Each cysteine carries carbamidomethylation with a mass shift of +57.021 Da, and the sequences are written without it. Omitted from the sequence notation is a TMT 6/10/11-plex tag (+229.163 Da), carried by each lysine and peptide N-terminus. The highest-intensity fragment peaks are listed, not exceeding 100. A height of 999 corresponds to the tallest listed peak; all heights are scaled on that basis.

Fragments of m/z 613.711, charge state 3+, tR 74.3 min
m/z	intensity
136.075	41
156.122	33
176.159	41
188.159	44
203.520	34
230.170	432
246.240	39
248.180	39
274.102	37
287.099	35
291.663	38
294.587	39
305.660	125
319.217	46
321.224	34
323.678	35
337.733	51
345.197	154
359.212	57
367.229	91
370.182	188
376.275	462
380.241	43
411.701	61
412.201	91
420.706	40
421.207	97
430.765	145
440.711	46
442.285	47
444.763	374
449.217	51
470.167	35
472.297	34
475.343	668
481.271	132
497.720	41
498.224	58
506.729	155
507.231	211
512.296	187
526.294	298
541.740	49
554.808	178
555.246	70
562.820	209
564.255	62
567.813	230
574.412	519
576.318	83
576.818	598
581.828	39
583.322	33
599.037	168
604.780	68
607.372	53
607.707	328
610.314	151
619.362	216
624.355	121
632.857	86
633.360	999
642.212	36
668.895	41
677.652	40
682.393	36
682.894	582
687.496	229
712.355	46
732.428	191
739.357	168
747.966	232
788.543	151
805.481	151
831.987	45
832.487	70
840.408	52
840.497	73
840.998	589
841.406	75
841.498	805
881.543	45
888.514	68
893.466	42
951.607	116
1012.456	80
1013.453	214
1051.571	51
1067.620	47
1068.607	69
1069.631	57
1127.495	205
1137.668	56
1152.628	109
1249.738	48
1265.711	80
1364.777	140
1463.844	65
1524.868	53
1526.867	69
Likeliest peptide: DKGEYTLVVK (prob. 0.99)
Elemental formula: C76[13C]12H146N15[15N]3O23
Cleavages seen: 9 of 9
Protein: Calponin-homology (CH) domain-containing protein (FLNA, A0ABI7VSR4)
Organism: Felis catus
Order not fixed by the main ion series: none
Peak identities:
ion	m/z
b7++	633.36
y2	475.34
b6++	576.82
b8++	682.89
y3	574.41
y1	376.28
whole tag	230.17
b4++	444.76
p-H2O+++	607.71
b5++	526.29
y9++	747.97
b6-H2O++	567.81
y4	687.50
b9++	732.43
b1	345.20
y5	788.54
b8	1364.78
b7-H2O++	624.36
y6	951.61
b6	1152.63
b7	1265.71
b4	888.51
b9	1463.84
y8	1137.67
b5	1051.57
b3++	380.24
imm. Y	136.08

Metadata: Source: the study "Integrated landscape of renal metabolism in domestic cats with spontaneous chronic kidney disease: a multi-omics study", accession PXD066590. The sample comes from Felis catus. Experimental condition: material: kidney cortex. Proteins were digested with trypsin. Measured on Orbitrap Fusion Lumos.